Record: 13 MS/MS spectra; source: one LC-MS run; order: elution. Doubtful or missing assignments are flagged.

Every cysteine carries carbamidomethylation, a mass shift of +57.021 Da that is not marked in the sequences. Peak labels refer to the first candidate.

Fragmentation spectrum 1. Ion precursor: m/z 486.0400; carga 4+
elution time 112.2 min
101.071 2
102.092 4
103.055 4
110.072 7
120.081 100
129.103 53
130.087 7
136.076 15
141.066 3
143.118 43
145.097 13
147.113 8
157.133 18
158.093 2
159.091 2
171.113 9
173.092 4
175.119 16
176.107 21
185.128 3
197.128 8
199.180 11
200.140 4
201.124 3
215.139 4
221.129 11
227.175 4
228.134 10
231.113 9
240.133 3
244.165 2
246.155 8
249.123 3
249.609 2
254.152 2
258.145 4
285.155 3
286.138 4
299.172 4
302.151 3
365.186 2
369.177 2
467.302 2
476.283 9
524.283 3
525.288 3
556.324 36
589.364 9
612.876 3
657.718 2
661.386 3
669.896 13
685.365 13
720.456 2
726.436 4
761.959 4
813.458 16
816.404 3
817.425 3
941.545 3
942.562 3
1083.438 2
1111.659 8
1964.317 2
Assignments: 120.08 immonium F; 143.12 a2; 556.32 y5; 157.13 int(AI-CO); 813.46 y7; 175.12 y1; 669.90 y12(2+); 145.10 int(TA-CO); 685.37 y6; 221.13 int(FT-CO); 228.13 int(IN); 231.11 int(FT-H2O); 171.11 b2; 1111.66 y10; 246.16 y2; 200.14 int(IN-CO); 726.44 y13(2+); 761.96 y14(2+); 173.09 int(TA); 299.17 int(AIN); 258.15 int(KE); 941.55 y8; 249.12 int(FT); 185.13 int(AI); 942.56 y17(2+); 661.39 y12-NH3(2+); 612.88 y11(2+); 240.13 int(KE-H2O); 285.16 int(NLG); 158.09 y1-NH3
Ranked matches:
1. GLFTAINLGLKKEPNVAR (confidence 99%)
Theoretical neutral mass: 1940.1207 Da
Precursor error: +5.2 ppm
Source protein: Sphingomyelin phosphodiesterase (SMPD1, P17405)
Species: Homo sapiens
Neutral mass: 1940.131 Da
Order not fixed by the main ion series: F3-T4, G9-L10, P14-V16

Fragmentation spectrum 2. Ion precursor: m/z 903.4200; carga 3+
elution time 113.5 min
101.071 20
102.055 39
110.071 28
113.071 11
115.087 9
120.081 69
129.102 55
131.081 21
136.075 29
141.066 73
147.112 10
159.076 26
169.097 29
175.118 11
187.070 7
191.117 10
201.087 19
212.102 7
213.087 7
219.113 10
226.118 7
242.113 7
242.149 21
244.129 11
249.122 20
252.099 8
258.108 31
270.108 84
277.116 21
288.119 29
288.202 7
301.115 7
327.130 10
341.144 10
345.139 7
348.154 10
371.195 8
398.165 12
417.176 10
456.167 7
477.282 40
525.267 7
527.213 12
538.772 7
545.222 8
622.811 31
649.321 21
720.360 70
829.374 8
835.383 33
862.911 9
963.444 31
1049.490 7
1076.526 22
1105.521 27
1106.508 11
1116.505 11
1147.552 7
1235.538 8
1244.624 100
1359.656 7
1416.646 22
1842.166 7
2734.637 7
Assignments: 1244.62 y12; 270.11 b3-H2O; 141.07 b2-H2O; 720.36 y7; 120.08 immonium F; 129.10 y1-H2O; 477.28 y4; 102.06 immonium E; 835.38 y8; 622.81 y12(2+); 258.11 int(ADA); 963.44 y9; 169.10 int(PA); 288.12 b3; 159.08 b2; 1076.53 y10; 1416.65 y14; 649.32 y6; 242.15 int(LQ); 277.12 int(EF); 131.08 a2; 101.07 immonium Q; 249.12 int(EF-CO); 201.09 int(AE); 398.17 int(QGDP); 219.11 int(FA); 348.15 int(EFA); 191.12 int(FA-CO); 417.18 b4-H2O; 341.14 int(GDPA); 147.11 y1; 1147.55 y11; 1359.66 y13; 213.09 int(DP); 345.14 int(SADA); 301.12 int(QGD); 187.07 int(AD); 538.77 y10(2+); 525.27 int(PALQD)
Ranked matches:
1. GTEFAESADAALQGDPALQDAGDSSRK picked at isotope +1 (confidence 90%)
Theoretical neutral mass: 2706.2369 Da
Source protein: Glycophorin-C (GYPC, P04921)
Species: Homo sapiens
Neutral mass: 2707.238 Da (M+1 peak)
Order not fixed by the main ion series: G1-T2, F4-Q13, G22-D23, S24-R26

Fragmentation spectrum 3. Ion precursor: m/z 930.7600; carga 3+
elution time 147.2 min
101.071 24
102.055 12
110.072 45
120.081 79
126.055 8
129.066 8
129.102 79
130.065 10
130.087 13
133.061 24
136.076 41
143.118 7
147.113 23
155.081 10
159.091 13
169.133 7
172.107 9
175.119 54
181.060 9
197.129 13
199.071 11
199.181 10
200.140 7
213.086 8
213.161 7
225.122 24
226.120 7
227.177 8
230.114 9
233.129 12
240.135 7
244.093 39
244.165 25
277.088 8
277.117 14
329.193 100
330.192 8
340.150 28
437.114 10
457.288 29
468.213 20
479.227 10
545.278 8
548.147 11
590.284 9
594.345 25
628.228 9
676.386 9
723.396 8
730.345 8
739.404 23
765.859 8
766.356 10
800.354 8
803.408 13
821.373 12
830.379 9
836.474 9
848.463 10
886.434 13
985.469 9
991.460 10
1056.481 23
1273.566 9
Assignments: 329.19 y3; 175.12 y1; 110.07 immonium H; 136.08 immonium Y; 457.29 y4; 340.15 b3-H2O; 594.35 y5; 101.07 immonium Q; 225.12 b2-H2O; 468.21 b4-H2O; 886.43 y15(2+); 821.37 y14-NH3(2+); 102.06 a1; 766.36 y13(2+)+i; 836.47 y7; 765.86 y13(2+); 730.35 y12(2+); 723.40 y6
Ranked matches:
1. Q[Deamidated]LDQCEMILQASEYEDLEHKPGR (confidence 45%)
2. QLDQ[Deamidated]CEMILQASEYEDLEHKPGR (confidence 30%)
3. QLDQCEMILQ[Deamidated]ASEYEDLEHKPGR (confidence 10%)
4. QLDQCEMILQASEYEDLEHKPGR picked at isotope +1 (confidence 5%)
Source protein: 5'-deoxynucleotidase HDDC2 (HDDC2, Q7Z4H3)
Species: Homo sapiens
Neutral mass: 2789.258 Da

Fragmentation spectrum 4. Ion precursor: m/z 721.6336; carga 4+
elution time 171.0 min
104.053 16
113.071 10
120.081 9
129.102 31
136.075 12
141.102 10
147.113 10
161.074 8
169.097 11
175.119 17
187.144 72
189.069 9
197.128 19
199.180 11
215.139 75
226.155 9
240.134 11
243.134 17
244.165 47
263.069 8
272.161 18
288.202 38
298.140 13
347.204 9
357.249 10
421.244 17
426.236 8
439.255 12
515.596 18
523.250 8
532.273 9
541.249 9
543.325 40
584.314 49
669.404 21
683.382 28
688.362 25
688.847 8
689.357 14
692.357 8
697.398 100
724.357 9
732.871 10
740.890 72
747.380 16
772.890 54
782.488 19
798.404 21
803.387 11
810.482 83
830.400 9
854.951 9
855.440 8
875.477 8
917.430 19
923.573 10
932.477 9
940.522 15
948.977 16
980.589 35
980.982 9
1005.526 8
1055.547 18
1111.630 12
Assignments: 697.40 b6; 810.48 b7; 740.89 y14-CH4SO(2+); 772.89 y14(2+); 584.31 b5; 543.33 y5; 980.59 b9; 683.38 y7-CH4SO; 669.40 a6; 798.40 y15-CH4SO(2+); 782.49 a7; 515.60 y14(3+); 272.16 int(VTA); 1055.55 y10-CH4SO; 175.12 y1; 948.98 y18-CH4SO(2+); 104.05 immonium M; 747.38 y7; 940.52 y9-CH4SO; 298.14 int(PAE); 1111.63 b10; 923.57 b8; 347.20 y3; 724.36 y13(2+); 830.40 y15(2+); 980.98 y18(2+); 426.24 int(PAEK); 875.48 y8; 688.85 y12(2+)
Ranked matches:
1. NRELAILLGMLDPAEKDEKGM[Oxidation]PVTAR (confidence 99%)
Theoretical neutral mass: 2882.4994 Da
Precursor error: +2.0 ppm
Source protein: Peroxiredoxin-6 (PRDX6, P30041)
Species: Homo sapiens
Neutral mass: 2882.505 Da
Order not fixed by the main ion series: N1-A5, E15-E18, G20-M21, P22-V23, T24-A25

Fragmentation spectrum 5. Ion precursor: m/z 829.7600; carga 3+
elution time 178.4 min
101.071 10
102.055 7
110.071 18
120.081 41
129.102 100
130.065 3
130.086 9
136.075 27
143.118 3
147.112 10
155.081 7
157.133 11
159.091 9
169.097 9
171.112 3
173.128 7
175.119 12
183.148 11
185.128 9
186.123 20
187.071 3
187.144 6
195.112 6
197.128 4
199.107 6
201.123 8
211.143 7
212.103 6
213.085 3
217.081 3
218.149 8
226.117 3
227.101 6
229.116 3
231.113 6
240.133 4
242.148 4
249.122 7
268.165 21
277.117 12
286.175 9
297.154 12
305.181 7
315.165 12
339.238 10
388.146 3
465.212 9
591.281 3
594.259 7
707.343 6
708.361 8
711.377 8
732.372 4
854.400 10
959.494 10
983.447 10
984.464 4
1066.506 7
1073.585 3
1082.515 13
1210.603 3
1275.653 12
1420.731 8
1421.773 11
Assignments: 129.10 y1-H2O; 120.08 immonium F; 186.12 b2; 1082.52 y9; 297.15 b3-H2O; 315.17 b3; 983.45 y8; 854.40 y7; 147.11 y1; 101.07 immonium Q; 339.24 int(PLK); 465.21 y4; 130.09 y1-NH3; 169.10 b2-NH3; 1420.73 y12; 201.12 y2-NH3; 218.15 y2; 102.06 immonium E; 594.26 y5; 305.18 y3; 1066.51 b9; 707.34 y6; 591.28 b5; 1210.60 y10
Ranked matches:
1. GKEFEFSQLPLKVEFLECSAK picked at isotope +1 (confidence 90%)
Theoretical neutral mass: 2485.2563 Da
Source protein: Signal recognition particle receptor subunit beta (SRPRB, Q9Y5M8)
Species: Homo sapiens
Neutral mass: 2486.258 Da (M+1 peak)
Order not fixed by the main ion series: G1-K2, F4-E5, F6-L9, P10-L11

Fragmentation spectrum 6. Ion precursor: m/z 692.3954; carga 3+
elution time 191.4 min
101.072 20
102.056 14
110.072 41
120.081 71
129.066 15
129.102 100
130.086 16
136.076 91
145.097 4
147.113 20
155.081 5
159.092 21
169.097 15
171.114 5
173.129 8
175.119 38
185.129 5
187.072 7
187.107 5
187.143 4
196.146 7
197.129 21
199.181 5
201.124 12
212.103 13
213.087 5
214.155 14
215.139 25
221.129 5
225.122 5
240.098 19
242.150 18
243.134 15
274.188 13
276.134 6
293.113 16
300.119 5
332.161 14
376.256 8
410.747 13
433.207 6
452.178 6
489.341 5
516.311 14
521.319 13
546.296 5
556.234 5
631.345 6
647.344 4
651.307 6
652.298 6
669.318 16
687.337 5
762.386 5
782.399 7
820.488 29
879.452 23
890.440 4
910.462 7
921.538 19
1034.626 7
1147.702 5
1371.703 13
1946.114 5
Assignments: 129.10 y1-H2O; 136.08 immonium Y; 820.49 y7; 101.07 a1; 147.11 y1; 240.10 b2-NH3; 921.54 y8; 669.32 b6-H2O; 130.09 y1-NH3; 102.06 immonium E; 332.16 int(PAY); 410.75 y7(2+); 376.26 y3; 910.46 b8-H2O; 1034.63 y9; 782.40 b7-H2O; 433.21 int(TPAY); 556.23 b5-H2O; 687.34 b6; 1147.70 y10; 489.34 y4
Ranked matches:
1. QQTESLLQLLTPAYITKK (confidence 90%)
Theoretical neutral mass: 2074.1674 Da
Precursor error: -1.5 ppm
Source protein: Sentrin-specific protease 8 (SENP8, Q96LD8)
Species: Homo sapiens
Neutral mass: 2074.164 Da
Order not fixed by the main ion series: Q1-L6, L7-Q8, P12-Y14, T16-K17

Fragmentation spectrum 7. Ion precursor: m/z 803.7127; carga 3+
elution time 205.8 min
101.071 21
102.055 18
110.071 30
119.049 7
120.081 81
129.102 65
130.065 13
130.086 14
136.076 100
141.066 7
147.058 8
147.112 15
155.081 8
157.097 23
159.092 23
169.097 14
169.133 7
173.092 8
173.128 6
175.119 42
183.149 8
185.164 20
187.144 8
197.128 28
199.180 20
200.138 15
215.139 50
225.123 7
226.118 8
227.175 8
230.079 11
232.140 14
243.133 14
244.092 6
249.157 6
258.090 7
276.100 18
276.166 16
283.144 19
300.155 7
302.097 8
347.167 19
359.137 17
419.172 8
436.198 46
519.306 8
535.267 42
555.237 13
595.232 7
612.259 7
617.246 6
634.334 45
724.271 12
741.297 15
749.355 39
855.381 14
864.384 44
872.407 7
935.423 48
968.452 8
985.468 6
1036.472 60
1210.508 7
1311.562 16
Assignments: 1036.47 y9; 935.42 y8; 436.20 y3; 634.33 y5; 864.38 y7; 535.27 y4; 175.12 y1; 749.36 y6; 102.06 immonium E; 276.17 y2; 419.17 y3-NH3; 302.10 int(DGE); 300.16 int(GEL)
Ranked matches:
1. [Carbamyl]-ELTNDGELILTMTADDVVCTR (confidence 90%)
Theoretical neutral mass: 2408.1199 Da
Precursor error: -1.5 ppm
Source protein: Cellular retinoic acid-binding protein 2 (CRABP2, P29373)
Species: Homo sapiens
Neutral mass: 2408.116 Da
Order not fixed by the main ion series: E1-M12

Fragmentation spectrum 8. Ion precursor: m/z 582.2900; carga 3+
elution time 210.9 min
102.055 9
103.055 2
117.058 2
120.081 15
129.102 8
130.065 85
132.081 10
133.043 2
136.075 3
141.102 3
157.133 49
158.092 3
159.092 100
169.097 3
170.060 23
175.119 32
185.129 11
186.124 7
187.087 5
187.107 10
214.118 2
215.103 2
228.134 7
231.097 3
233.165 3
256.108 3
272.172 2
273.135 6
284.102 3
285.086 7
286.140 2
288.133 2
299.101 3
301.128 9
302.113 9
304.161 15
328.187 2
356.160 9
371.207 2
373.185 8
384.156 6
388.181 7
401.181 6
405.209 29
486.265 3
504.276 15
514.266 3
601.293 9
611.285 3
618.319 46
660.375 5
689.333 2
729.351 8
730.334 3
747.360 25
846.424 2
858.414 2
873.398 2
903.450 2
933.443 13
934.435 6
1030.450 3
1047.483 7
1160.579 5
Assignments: 159.09 immonium W; 157.13 a2; 618.32 y5; 175.12 y1; 405.21 y3; 747.36 y6; 304.16 y2; 504.28 y4; 933.44 y7; 185.13 b2; 187.11 int(N[Deamidated]V-CO); 302.11 int(WN[Deamidated]); 601.29 y5-NH3; 102.06 immonium E; 301.13 int(NW); 729.35 y6-H2O; 1047.48 y8; 186.12 int(NV-CO); 388.18 y3-NH3; 228.13 int(IN); 273.14 int(NW-CO); 401.18 int(WN[Deamidated]V); 1160.58 y9; 730.33 y6-NH3; 486.27 y4-H2O; 231.10 int(TE); 158.09 y1-NH3; 514.27 int(IWN[Deamidated]V); 1030.45 y8-NH3; 214.12 int(NV); 215.10 int(N[Deamidated]V); 328.19 int(N[Deamidated]VI); 371.21 b3
Ranked matches:
1. AIWN[Deamidated]VINWENVTER (confidence 85%)
Theoretical neutral mass: 1743.8580 Da
Precursor error: -5.6 ppm
Source protein: Superoxide dismutase [Mn], mitochondrial (SOD2, P04179)
Species: Homo sapiens
Neutral mass: 1743.848 Da
Order not fixed by the main ion series: A1-I2, N4-V5

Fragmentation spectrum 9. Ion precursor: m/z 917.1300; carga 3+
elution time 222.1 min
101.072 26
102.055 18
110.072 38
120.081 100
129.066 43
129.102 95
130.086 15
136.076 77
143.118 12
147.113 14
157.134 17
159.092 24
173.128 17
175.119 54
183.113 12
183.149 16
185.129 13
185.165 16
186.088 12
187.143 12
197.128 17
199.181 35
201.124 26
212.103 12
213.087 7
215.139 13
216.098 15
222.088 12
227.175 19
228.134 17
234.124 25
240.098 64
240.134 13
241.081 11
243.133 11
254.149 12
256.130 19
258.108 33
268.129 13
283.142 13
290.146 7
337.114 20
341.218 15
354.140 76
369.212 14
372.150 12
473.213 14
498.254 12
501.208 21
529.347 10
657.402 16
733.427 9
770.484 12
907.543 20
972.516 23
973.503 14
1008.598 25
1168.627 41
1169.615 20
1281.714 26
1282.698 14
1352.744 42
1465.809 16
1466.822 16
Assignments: 120.08 immonium F; 136.08 immonium Y; 354.14 b3-H2O; 240.10 b2-H2O; 175.12 y1; 1352.74 y11; 1168.63 y9; 110.07 immonium H; 199.18 int(II-CO); 258.11 b2; 101.07 immonium Q; 201.12 int(SI); 1281.71 y10; 1008.60 y8; 501.21 b4-H2O; 907.54 y7; 227.18 int(II); 102.06 a1; 173.13 int(SI-CO); 157.13 int(IA-CO); 657.40 y5; 1466.82 y12+i; 1465.81 y12; 216.10 int(SQ); 185.13 int(IA); 183.11 int(SI-H2O); 372.15 b3; 770.48 y6; 241.08 b2-NH3; 529.35 y4; 733.43 y12(2+)
Ranked matches:
1. EQNFYGSQESIIALCTHLQQLIR picked at isotope +1 (confidence 85%)
Theoretical neutral mass: 2747.3701 Da
Source protein: Damage-control phosphatase ARMT1 (ARMT1, Q9H993)
Species: Homo sapiens
Neutral mass: 2748.368 Da (M+1 peak)
Order not fixed by the main ion series: E1-Q2, F4-I11, Q20-I22

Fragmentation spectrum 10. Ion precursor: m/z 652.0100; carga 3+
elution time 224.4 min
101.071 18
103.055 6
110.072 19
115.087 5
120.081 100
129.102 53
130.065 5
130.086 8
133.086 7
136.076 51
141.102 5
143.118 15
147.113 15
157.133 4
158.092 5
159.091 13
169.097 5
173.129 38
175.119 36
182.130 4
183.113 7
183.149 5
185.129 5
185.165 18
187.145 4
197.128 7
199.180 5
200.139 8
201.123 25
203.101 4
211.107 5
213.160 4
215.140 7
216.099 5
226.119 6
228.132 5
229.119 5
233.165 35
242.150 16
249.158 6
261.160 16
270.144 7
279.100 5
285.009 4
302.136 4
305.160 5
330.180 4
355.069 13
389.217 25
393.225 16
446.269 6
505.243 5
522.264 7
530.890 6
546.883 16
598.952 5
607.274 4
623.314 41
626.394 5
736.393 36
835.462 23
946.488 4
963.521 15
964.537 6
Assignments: 120.08 immonium F; 623.31 y5; 736.39 y6; 175.12 y1; 233.17 a2; 389.22 b3; 835.46 y7; 101.07 immonium Q; 185.17 int(VL-CO); 261.16 b2; 393.23 y3; 242.15 int(IQ); 963.52 y8; 200.14 int(QV-CO); 197.13 int(LT-H2O); 522.26 y4; 215.14 int(LT); 228.13 int(QV); 505.24 y4-NH3; 158.09 y1-NH3; 305.16 y2-NH3; 946.49 y8-NH3; 187.15 int(LT-CO); 213.16 int(VL); 302.14 int(TEA)
Ranked matches:
1. FIQVCTQ[Deamidated]LQVLTEAFR (confidence 85%)
2. FIQVCTQLQVLTEAFR picked at isotope +1 (confidence 10%)
Theoretical neutral mass: 1953.0030 Da
Precursor error: +2.7 ppm
Source protein: Peflin (PEF1, Q9UBV8)
Species: Homo sapiens
Neutral mass: 1953.008 Da
Order not fixed by the main ion series: F1-I2, V4-L8, A14-F15

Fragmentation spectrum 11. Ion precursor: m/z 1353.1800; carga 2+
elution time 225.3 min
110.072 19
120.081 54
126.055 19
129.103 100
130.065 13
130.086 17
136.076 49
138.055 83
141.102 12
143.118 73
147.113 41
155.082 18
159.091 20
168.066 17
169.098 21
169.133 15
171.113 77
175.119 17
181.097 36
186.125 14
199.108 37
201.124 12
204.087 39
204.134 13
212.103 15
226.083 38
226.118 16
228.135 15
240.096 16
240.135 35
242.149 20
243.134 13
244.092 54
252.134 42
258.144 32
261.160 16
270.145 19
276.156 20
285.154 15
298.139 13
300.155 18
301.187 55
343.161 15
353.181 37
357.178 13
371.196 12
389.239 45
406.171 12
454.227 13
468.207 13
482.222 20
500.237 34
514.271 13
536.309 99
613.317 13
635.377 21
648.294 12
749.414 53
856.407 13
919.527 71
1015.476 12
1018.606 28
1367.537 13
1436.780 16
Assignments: 129.10 y1-H2O; 536.31 y4; 171.11 b2; 143.12 a2; 919.53 y8; 120.08 immonium F; 749.41 y6; 389.24 y3; 252.13 int(PTA-H2O); 147.11 y1; 353.18 int(EIQ-H2O); 500.24 int(PTATE); 258.14 y2-H2O; 635.38 y5; 276.16 y2; 270.15 int(PTA); 300.16 b3; 130.09 y1-NH3; 285.15 int(GLN); 228.14 int(AVG); 343.16 int(VEN); 613.32 int(PTATEI); 357.18 int(IQD); 371.20 int(EIQ)
Ranked matches:
1. AVENPTATEIQDVCSAVGLNVFLEK picked at isotope +1 (confidence 85%)
Theoretical neutral mass: 2703.3425 Da
Source protein: Signal recognition particle 19 kDa protein (SRP19, P09132)
Species: Homo sapiens
Neutral mass: 2704.345 Da (M+1 peak)
Order not fixed by the main ion series: A1-V2, N4-V17, G18-L19

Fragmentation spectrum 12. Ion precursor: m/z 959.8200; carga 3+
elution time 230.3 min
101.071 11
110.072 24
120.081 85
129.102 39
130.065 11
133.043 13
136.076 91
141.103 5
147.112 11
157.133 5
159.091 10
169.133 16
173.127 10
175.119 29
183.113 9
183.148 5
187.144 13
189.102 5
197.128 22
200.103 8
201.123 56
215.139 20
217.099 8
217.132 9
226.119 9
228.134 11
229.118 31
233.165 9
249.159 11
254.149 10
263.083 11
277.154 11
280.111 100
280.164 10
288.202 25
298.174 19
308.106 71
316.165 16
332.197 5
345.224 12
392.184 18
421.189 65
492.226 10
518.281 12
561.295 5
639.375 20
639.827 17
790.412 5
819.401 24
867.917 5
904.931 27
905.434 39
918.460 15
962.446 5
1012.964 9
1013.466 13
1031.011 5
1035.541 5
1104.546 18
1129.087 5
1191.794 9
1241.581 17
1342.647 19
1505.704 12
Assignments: 280.11 a2; 136.08 immonium Y; 120.08 immonium F; 308.11 b2; 421.19 b3; 201.12 int(VT); 229.12 int(LD); 175.12 y1; 110.07 immonium H; 197.13 int(PV); 215.14 int(TL); 1342.65 y11; 298.17 int(PVT); 1104.55 y9; 392.18 int(DIY); 1241.58 y10; 169.13 int(PV-CO); 918.46 y8; 133.04 a1; 187.14 int(TL-CO); 1505.70 y12; 345.22 y3; 101.07 immonium Q; 277.15 int(IY); 249.16 int(IY-CO); 173.13 int(VT-CO); 280.16 int(PVT-H2O); 159.09 immonium W; 492.23 b4; 226.12 int(QP); 183.11 int(VT-H2O); 200.10 int(AQ); 1129.09 y19(2+); 790.41 y7; 561.30 y5; 332.20 int(FLA); 1031.01 y17(2+)
Ranked matches:
1. CFLAQPVTLLDIYTHWQQTSELGR picked at isotope +1 (confidence 90%)
Theoretical neutral mass: 2875.4327 Da
Source protein: Treacle protein (TCOF1, Q13428)
Species: Homo sapiens
Neutral mass: 2876.438 Da (M+1 peak)
Order not fixed by the main ion series: C1-F2, P6-V7, T8-I12, Q18-T19, S20-E21, L22-G23

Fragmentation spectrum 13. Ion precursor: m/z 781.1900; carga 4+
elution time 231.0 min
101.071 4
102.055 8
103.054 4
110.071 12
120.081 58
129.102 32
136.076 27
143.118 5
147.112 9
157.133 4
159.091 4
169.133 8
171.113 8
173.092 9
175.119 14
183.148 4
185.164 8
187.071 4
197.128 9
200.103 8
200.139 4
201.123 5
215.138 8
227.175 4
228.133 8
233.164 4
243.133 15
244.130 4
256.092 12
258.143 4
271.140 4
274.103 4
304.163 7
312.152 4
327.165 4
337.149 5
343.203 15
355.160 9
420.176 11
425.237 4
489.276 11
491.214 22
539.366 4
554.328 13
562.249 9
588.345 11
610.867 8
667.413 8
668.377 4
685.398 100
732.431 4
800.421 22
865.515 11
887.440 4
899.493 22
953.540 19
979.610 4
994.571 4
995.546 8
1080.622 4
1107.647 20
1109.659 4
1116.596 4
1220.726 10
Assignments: 685.40 y6; 120.08 immonium F; 800.42 y7; 899.49 y8; 1107.65 b11; 343.20 y6(2+); 243.13 int(LE); 175.12 y1; 554.33 b11(2+); 588.35 y5; 865.52 b9; 489.28 y4; 1220.73 b12; 173.09 int(TA); 197.13 int(PV); 169.13 int(PV-CO); 102.06 immonium E; 171.11 b2; 228.13 int(NL); 215.14 int(LE-CO); 200.10 int(AQ); 995.55 y9-NH3; 610.87 b12(2+); 667.41 b13(2+); 143.12 a2; 994.57 y9-H2O; 327.17 int(PGTA); 312.15 int(VDP); 244.13 int(AAT); 200.14 int(NL-CO); 539.37 b5; 425.24 int(IVDP); 271.14 int(AQA); 101.07 immonium Q; 668.38 y6-NH3; 227.18 int(LL)
Ranked matches:
1. IGLVRPGTALELLEAQAATGFIVDPVSNLR picked at isotope +1 (confidence 70%)
2. IGLVRPGTALELLEAQ[Deamidated]AATGFIVDPVSNLR (confidence 20%)
Source protein: Desmoplakin (DSP, P15924)
Species: Homo sapiens
Neutral mass: 3120.731 Da (M+1 peak)

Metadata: Organism of origin: Homo sapiens. Proteome study of primary human endothelial cells and fibroblasts activated with interleukin 1-beta, fractionated into secreted, cytoplasmic and nuclear proteins to define cell type-specific inflammatory signatures. This dataset holds the cytoplasmic fraction of stimulated dermal fibroblasts only. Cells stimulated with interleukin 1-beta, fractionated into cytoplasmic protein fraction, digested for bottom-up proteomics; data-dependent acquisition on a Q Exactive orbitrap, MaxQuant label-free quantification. Experimental condition: material: primary fibroblasts; treatment: interleukin 1-beta; extract: cytoplasmic fraction; method: Q Exactive, data-dependent, label-free. The protein sample was treated with trypsin for digestion. Fragmented using HCD.